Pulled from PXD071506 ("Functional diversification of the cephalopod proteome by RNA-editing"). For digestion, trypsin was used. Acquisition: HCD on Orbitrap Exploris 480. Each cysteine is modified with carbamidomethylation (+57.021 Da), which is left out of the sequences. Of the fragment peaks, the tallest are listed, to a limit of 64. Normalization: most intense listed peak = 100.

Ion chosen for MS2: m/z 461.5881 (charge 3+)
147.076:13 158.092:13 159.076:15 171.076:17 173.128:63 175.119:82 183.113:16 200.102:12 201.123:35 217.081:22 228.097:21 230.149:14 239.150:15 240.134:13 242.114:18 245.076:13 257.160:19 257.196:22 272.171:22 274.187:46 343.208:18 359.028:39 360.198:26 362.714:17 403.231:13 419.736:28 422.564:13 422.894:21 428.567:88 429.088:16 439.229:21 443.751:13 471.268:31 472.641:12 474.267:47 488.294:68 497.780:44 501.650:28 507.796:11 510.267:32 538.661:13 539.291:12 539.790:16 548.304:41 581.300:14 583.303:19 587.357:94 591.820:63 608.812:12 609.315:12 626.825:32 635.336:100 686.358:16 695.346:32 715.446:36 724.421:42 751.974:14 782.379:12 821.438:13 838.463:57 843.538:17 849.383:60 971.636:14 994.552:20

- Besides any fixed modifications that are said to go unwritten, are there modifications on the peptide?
  None to report.

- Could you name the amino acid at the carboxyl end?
  Residue: arginine (R).

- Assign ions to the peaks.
  175.119: y1
360.198: y3
488.294: y4
587.357: y5
724.421: y6
362.714: y6 2+
838.463: y7
419.736: y7 2+
994.552: y9
497.780: y9 2+
548.304: y10 2+
591.820: y11 2+
635.336: y12 2+
201.123: b2
158.092: y1-NH3
471.268: y4-NH3
821.438: y7-NH3
539.790: y10-NH3 2+
583.303: y11-NH3 2+
626.825: y12-NH3 2+
183.113: b2-H2O
439.229: b9-H2O 2+
539.291: b11-NH3 2+
173.128: a2
159.076: TG internal

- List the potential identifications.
  ISSTGVNHVKANR
Confidence: near certain, 99%
Other contenders: n/a

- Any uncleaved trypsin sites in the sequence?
  The chain stayed uncut after K10, which makes 1.

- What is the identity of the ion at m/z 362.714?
  Ion y6 2+ is the peak at m/z 362.714: the last 6 residues (HVKANR), charge 2+.

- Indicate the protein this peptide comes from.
  60 kDa neurofilament protein (Q01240, Doryteuthis pealeii), residues 81 to 93; number of other genes with the same peptide: 2.

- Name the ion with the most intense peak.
  The peak at m/z 635.336 is the ion y12 2+, which here means the last 12 residues (SSTGVNHVKANR), charge 2+.